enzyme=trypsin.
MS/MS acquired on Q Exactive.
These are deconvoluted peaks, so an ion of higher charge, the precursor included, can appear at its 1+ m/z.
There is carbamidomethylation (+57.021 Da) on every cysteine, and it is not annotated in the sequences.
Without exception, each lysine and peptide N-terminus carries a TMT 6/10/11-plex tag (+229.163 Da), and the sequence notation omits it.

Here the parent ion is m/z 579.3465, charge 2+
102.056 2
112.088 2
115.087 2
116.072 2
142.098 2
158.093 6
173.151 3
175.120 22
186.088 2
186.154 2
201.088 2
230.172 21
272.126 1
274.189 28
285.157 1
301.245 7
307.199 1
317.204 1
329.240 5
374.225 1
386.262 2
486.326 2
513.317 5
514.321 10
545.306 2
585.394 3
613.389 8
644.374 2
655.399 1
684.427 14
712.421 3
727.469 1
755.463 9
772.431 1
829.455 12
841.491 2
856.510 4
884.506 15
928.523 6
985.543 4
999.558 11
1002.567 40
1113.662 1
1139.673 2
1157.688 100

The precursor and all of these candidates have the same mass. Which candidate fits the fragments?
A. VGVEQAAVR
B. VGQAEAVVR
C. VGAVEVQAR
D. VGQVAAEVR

Selected: D, VGQVAAEVR.

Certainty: 0.99
Matched peaks: 102.056: imm E | 112.088: imm R-NH3 | 158.093: y(1)-NH3 | 175.120: y(1) | 230.172: cleaved tag | 272.126: int(AAE) | 274.189: y(2) | 285.157: int(GQV) | 301.245: a(1) | 329.240: b(1) | 386.262: b(2) | 486.326: a(3) | 514.321: b(3) | 545.306: y(5) | 585.394: a(4) | 613.389: b(4) | 644.374: y(6) | 684.427: b(5) | 727.469: a(6) | 755.463: b(6) | 772.431: y(7) | 829.455: y(8) | 856.510: a(7) | 884.506: b(7) | 1157.688: prec